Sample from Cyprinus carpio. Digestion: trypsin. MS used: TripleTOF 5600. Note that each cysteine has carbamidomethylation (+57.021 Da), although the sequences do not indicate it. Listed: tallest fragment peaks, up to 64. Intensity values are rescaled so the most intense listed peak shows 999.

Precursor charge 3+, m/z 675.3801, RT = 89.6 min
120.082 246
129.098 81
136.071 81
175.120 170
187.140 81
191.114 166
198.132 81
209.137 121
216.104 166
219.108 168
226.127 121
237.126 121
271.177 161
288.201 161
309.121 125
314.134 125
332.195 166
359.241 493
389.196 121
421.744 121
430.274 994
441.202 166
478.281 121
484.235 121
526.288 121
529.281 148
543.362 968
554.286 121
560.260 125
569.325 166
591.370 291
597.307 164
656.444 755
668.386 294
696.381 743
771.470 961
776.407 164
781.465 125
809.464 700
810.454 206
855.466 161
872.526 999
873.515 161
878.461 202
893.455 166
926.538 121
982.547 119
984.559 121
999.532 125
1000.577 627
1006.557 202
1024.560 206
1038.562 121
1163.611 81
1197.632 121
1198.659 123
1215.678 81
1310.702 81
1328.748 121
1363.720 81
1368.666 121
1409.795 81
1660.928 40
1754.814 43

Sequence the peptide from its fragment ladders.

Precursor m/z = 675.3801, charge = 3+, neutral mass = 2023.118 Da.

y ladder, starting at 19.018 for water plus a proton, read from the C-terminus:
y1 175.120: +156.102 = R
y2 288.201: +113.081 = L/I
y3 359.241: +71.040 = A
y4 430.274: +71.033 = A
y5 543.362: +113.088 = L/I
y6 656.444: +113.082 = L/I
y7 771.470: +115.026 = D
y8 872.526: +101.056 = T
y9 1000.577: +128.051 = Q
y11 1215.678: +215.101 = a gap consistent with N + T, or Q + S
y12 1328.748: +113.070 = L/I
Mass difference, last y ion to MH+: 695.38 = a stretch of undetermined residues

With a proton (1.007) as the starting point, the b ladder from the N-terminus reads:
b 332.195: +331.188 = a stretch of undetermined residues
b 597.307: +265.112 = a gap consistent with H + Q
b 696.381: +99.074 = V
b 809.464: +113.083 = L/I
b 1024.560: +215.096 = a gap consistent with N + T, or Q + S

Reading, N- to C-terminus: {331.188}{265.112}VL{215.096}QTDLLAALR (unresolved stretches are given as masses). Leu and Ile weigh the same, so both are written L.

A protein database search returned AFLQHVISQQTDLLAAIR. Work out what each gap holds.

331.188 Da is AFL, whose residues add up to 331.190.
265.112 Da is QH, whose residues add up to 265.117.
215.096 Da is SQ, whose residues add up to 215.091.
Peptide mass: 2023.121 Da (calculated).

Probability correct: 0.99
Explained peaks: y1 at 175.120, y2 at 288.201, y3 at 359.241, y4 at 430.274, y5 at 543.362, y6 at 656.444, y7 at 771.470, y8 at 872.526, y9 at 1000.577, y11 at 1215.678, y12 at 1328.748, b3 at 332.195, b5 at 597.307, b6 at 696.381, b7 at 809.464, b9 at 1024.560, b12 at 1368.666, y2-NH3 at 271.177, y11-NH3 at 1198.659, y13-H2O at 1409.795, b9-H2O at 1006.557, a2 at 191.114, a6 at 668.386, a7 at 781.465, immonium F at 120.082